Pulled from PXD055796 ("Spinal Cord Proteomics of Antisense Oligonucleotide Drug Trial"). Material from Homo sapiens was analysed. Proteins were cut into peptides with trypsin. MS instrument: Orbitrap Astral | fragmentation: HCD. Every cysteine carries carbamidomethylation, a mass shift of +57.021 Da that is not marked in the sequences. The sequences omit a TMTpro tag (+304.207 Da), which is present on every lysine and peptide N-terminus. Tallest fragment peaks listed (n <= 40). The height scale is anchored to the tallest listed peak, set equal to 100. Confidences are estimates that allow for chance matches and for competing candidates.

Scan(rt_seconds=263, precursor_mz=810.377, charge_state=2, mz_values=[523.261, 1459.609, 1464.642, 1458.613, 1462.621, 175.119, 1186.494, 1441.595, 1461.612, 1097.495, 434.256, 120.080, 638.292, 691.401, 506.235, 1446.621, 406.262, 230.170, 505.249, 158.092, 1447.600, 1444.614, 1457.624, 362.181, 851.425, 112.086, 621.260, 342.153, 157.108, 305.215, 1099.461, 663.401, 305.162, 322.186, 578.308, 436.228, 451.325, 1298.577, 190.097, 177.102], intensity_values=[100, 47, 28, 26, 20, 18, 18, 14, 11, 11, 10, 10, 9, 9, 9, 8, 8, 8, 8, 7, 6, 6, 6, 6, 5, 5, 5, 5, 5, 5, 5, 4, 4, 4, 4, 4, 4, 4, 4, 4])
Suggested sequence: ESGICMDSGGFR, 0.99
Calculated mass: 1618.7404 Da
Residues whose order the peaks leave open: none
Peaks accounted for:
m/z 112.086: imm. R-NH3
m/z 120.080: imm. F
m/z 157.108: y_1-H2O
m/z 158.092: y_1-NH3
m/z 175.119: y_1
m/z 305.162: y_2-NH3
m/z 305.215: whole tag
m/z 322.186: y_2
m/z 362.181: y_3-NH3
m/z 406.262: a_1
m/z 434.256: b_1
m/z 436.228: y_4
m/z 505.249: y_5-H2O
m/z 506.235: y_5-NH3
m/z 523.261: y_5
m/z 578.308: b_3
m/z 621.260: y_6-NH3
m/z 638.292: y_6
m/z 663.401: a_4
m/z 691.401: b_4
m/z 851.425: b_5
m/z 1097.495: b_7
m/z 1099.461: y_10
m/z 1186.494: y_11
m/z 1298.577: b_10